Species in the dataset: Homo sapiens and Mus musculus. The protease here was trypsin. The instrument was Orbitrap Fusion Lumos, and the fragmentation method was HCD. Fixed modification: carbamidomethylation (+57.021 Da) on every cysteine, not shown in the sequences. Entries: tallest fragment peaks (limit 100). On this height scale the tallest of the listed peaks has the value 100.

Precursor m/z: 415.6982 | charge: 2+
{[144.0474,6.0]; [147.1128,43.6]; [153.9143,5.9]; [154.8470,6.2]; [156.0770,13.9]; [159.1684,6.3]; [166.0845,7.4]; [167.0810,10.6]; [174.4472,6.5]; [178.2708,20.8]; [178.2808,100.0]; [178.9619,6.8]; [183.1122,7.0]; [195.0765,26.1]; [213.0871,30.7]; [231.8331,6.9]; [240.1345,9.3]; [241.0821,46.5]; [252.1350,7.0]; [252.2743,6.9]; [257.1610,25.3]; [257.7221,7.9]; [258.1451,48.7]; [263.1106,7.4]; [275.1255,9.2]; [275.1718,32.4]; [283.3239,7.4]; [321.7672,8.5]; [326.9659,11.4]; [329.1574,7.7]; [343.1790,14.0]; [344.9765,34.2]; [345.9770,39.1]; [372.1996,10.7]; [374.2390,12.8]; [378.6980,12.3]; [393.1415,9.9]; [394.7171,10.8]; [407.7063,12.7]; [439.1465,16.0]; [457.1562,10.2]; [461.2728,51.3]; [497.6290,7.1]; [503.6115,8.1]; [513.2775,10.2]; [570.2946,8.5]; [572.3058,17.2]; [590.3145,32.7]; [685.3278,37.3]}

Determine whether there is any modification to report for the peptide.
Yes, the peptide bears cyclisation to pyroglutamate on the N-terminus.

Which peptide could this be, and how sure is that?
{"[Gln->pyro-Glu]-QEESVQK": "firm, 99%"}

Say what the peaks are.
147.1128 y1+, 213.0871 a2+, 241.0821 b2+, 257.1610 y2-H2O+, 258.1451 y2-NH3+, 275.1718 y2+, 374.2390 y3+, 439.1465 b4-H2O+, 457.1562 b4+, 461.2728 y4+, 572.3058 y5-H2O+, 590.3145 y5+

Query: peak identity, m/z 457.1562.
m/z 457.1562 is labelled b4+, which refers to the first 4 residues (QEES), charge 1+.

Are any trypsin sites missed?
Zero missed sites.

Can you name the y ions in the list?
y1, y2, y3, y4 and y5.

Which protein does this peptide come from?
ATPase family AAA domain-containing protein 3A (ATAD3A, Q9NVI7, Homo sapiens), residues 159 to 165; the same sequence is also encoded elsewhere (other genes: 3).